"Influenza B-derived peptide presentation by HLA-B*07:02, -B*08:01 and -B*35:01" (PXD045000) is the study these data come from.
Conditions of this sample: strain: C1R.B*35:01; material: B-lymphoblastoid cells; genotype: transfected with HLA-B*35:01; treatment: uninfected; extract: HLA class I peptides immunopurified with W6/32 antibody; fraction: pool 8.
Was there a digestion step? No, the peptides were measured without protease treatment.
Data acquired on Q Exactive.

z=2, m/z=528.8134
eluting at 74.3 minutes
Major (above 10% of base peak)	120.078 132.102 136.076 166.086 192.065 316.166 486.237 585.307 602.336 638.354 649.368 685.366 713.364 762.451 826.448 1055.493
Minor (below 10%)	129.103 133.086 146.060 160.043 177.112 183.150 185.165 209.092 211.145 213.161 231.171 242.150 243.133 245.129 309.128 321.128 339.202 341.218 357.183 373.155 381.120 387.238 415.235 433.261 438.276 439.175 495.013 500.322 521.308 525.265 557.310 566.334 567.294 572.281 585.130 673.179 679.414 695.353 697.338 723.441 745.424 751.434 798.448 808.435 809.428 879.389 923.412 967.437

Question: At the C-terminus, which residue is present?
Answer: Leucine or isoleucine, L/I.

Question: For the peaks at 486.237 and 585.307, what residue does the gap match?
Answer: Peak-to-peak difference 99.070; matches valine (V), residue mass 99.068.

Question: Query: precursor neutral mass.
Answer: The m/z less the proton mass (1.00728), all multiplied by 2, is 1055.612 Da.

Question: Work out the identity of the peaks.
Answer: {"713.364": "b6", "585.307": "b5", "826.448": "b7", "486.237": "b4", "685.366": "a6", "132.102": "y1", "649.368": "b6-CH4SO", "762.451": "b7-CH4SO", "231.171": "y2", "695.353": "b6-H2O", "242.150": "int QL", "521.308": "b5-CH4SO", "809.428": "b7-NH3", "566.334": "int PQLVQ", "373.155": "b3", "557.310": "a5", "808.435": "b7-H2O", "341.218": "int QLV", "679.414": "int PQLVQL", "339.202": "int PQL", "213.161": "y2-H2O", "567.294": "b5-H2O"}

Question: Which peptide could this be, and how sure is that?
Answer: M[Oxidation]PQLVQLVL, probability 99%

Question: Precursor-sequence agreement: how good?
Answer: The deviation from the calculated m/z of 528.8097 is +6.9 ppm.